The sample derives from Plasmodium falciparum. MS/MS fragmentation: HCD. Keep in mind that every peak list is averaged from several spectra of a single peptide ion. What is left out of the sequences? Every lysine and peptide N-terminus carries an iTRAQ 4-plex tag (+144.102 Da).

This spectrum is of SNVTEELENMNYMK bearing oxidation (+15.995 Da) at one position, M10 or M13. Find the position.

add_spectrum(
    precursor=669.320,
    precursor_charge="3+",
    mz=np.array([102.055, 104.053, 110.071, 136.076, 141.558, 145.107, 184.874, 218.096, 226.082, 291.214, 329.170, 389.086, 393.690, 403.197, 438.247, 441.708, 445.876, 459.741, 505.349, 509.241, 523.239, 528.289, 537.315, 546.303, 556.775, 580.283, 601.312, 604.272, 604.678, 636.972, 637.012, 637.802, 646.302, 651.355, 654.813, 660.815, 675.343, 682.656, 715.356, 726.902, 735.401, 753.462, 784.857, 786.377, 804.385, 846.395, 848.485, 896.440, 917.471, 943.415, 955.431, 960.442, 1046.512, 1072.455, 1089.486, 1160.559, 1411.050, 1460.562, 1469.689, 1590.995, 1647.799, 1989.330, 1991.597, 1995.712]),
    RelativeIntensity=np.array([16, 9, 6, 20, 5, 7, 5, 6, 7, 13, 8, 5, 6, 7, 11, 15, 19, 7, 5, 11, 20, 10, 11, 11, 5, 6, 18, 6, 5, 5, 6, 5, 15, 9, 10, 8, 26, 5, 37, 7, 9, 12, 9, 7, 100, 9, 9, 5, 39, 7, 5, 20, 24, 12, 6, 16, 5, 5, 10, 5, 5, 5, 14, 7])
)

The modification is located at M13, i.e. SNVTEELENMNYM(+15.99)K. y2 at 438.247, y3 at 601.312 and y4 at 715.356 can be matched with the modification on M13, but not with it on M10.

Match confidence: secure
Peak identities: 102.06 -> imm(E), 104.05 -> imm(M), 136.08 -> imm(Y), 145.11 -> intact tag, 291.21 -> y1, 438.25 -> y2, 528.29 -> b4-H2O, 537.32 -> y3-CH4SO, 546.30 -> b4, 601.31 -> y3, 651.36 -> y4-CH4SO, 675.34 -> b5, 715.36 -> y4, 786.38 -> b6-H2O, 804.39 -> b6, 846.40 -> y5, 896.44 -> y6-CH4SO, 917.47 -> b7, 943.42 -> y6-NH3, 960.44 -> y6, 1046.51 -> b8, 1072.46 -> y7-NH3, 1089.49 -> y7, 1160.56 -> b9